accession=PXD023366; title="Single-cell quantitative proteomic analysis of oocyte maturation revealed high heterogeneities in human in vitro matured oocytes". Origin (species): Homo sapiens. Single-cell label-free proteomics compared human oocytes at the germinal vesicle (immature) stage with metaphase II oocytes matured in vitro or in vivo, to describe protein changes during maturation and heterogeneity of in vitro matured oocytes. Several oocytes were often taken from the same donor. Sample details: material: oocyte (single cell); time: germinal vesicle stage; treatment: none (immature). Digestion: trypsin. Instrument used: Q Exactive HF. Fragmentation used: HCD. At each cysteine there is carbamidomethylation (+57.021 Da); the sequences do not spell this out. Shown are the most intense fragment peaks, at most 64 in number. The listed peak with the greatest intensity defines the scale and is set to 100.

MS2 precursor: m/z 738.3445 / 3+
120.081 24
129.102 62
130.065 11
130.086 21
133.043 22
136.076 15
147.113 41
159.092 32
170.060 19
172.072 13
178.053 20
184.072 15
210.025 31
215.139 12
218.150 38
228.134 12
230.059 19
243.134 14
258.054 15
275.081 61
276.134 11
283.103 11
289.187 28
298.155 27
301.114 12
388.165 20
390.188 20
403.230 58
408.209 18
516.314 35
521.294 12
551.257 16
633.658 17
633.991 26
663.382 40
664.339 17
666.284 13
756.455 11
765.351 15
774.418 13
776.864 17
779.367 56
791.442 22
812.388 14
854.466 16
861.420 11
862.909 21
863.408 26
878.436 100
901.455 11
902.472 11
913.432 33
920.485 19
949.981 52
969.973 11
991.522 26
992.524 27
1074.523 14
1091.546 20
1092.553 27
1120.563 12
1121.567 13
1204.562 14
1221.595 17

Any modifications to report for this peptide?
No, none.

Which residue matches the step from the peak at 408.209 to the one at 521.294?
The gap comes to 113.085. The residue that fits is leucine or isoleucine (L/I), residue mass 113.084.

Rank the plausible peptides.
CNLTTACCQHLFSVLSSSK, 98%

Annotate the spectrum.
147.113 -> y1, 408.209 -> y4, 521.294 -> y5, 854.466 -> y8, 776.864 -> y13 2+, 812.388 -> y14 2+, 862.909 -> y15 2+, 913.432 -> y16 2+, 969.973 -> y17 2+, 275.081 -> b2, 388.165 -> b3, 129.102 -> y1-H2O, 130.086 -> y1-NH3, 258.054 -> b2-NH3, 133.043 -> a1, 120.081 -> immonium F, 863.408 -> y15 2+ 13C

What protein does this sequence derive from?
NACHT, LRR and PYD domains-containing protein 13 (NLRP13, Q86W25), residues 990 to 1008.